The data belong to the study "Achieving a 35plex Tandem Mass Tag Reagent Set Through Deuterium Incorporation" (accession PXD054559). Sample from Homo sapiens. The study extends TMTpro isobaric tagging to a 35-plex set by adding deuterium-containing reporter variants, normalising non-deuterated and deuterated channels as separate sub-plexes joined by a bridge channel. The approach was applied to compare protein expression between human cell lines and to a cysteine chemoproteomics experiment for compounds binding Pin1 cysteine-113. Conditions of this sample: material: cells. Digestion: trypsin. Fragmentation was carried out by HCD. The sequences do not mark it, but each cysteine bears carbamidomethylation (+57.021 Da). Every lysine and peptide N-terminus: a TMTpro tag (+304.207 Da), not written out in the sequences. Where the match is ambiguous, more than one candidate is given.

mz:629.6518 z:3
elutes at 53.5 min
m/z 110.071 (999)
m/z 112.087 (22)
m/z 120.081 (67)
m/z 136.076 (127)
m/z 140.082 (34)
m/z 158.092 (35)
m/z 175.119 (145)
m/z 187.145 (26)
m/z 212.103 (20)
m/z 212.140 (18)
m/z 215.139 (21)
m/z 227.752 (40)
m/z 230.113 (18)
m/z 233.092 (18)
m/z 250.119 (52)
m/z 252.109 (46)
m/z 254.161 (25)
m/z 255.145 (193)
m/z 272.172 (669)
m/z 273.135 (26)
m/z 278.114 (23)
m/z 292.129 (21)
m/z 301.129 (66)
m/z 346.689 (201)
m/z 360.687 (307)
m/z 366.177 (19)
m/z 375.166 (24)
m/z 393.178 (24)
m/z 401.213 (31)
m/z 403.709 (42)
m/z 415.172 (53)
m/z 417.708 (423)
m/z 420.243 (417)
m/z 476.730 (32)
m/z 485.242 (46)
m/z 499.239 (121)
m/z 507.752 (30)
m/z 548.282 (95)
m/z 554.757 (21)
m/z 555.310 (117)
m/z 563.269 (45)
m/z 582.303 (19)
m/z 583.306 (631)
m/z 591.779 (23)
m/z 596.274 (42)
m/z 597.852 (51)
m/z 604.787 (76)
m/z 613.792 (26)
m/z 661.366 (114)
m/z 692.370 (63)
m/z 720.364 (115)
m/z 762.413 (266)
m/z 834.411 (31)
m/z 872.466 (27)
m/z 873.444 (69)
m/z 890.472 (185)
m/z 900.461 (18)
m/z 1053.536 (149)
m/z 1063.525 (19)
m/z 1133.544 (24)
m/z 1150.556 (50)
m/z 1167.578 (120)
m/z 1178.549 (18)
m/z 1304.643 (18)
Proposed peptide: DYHNYQTLFEPR
ID confidence: 99%
Chemical formula: C80[13C]7H124N20[15N]2O25
Error: +2.8 ppm
Explained intensity: 90%
Bond coverage: 11 of 11
From protein: FMR1-interacting protein NUFIP1 (NUFIP1, Q9UHK0)
Location: 437-448
Protein's organism: Homo sapiens
Peak labels:
175.119 y1
272.172 y2
401.213 y3
548.282 y4
661.366 y5
762.413 y6
890.472 y7
1053.536 y8
1167.578 y9
1304.643 y10
420.243 b1
583.306 b2
720.364 b3
360.687 b3++
834.411 b4
417.708 b4++
499.239 b5++
563.269 b6++
613.792 b7++
158.092 y1-NH3
254.161 y2-H2O
255.145 y2-NH3
872.466 y7-H2O
873.444 y7-NH3
1150.556 y9-NH3
554.757 b6-NH3++
604.787 b7-H2O++
555.310 a2
692.370 a3
187.145 int(TL-CO)
212.103 int(QT-H2O)
215.139 int(TL)
230.113 int(QT)
250.119 int(NY-CO)
252.109 int(HN)
273.135 int(YH-CO)
278.114 int(NY)
292.129 int(YQ)
301.129 int(YH)
375.166 int(YQT-H2O)
393.178 int(YQT)
415.172 int(YHN)
110.071 imm. H
112.087 imm. R-NH3
120.081 imm. F
136.076 imm. Y